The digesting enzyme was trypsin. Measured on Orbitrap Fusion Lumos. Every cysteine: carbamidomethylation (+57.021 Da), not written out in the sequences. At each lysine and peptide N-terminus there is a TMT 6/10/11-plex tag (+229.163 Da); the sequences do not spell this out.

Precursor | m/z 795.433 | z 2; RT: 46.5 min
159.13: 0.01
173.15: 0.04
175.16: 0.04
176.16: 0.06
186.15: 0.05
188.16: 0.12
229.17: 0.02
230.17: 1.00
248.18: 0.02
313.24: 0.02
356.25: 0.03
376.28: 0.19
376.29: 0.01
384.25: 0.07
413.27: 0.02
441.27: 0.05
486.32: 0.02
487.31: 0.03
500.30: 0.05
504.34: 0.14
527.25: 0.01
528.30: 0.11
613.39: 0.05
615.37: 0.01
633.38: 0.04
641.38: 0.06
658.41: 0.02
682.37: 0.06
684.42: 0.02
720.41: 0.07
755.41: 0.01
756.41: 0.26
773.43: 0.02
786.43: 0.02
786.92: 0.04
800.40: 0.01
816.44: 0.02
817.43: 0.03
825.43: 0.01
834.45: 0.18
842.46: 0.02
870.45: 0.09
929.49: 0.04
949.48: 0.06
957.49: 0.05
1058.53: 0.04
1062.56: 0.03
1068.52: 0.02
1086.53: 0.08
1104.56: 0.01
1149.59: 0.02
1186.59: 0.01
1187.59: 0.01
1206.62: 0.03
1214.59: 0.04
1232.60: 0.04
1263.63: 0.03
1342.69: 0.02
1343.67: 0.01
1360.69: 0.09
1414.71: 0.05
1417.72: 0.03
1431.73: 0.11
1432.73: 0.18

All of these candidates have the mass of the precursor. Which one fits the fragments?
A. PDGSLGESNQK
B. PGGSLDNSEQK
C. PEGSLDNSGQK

B

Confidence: 99%
Marked peaks: 376.28 (y1); 504.34 (y2); 633.38 (y3); 720.41 (y4); 834.45 (y5); 949.48 (y6); 1062.56 (y7); 1149.59 (y8); 1206.62 (y9); 1263.63 (y10); 384.25 (b2); 441.27 (b3); 528.30 (b4); 641.38 (b5); 756.41 (b6); 870.45 (b7); 957.49 (b8); 1086.53 (b9); 1214.59 (b10); 486.32 (y2-H2O); 487.31 (y2-NH3); 615.37 (y3-H2O); 816.44 (y5-H2O); 817.43 (y5-NH3); 1068.52 (b9-H2O); 356.25 (a2); 413.27 (a3); 500.30 (a4); 613.39 (a5); 842.46 (a7); 929.49 (a8); 1058.53 (a9); 1186.59 (a10); 786.43 (precursor-H2O²⁺); 786.92 (precursor-NH3²⁺); 230.17 (tag ion); 1187.59 (a10 M+1)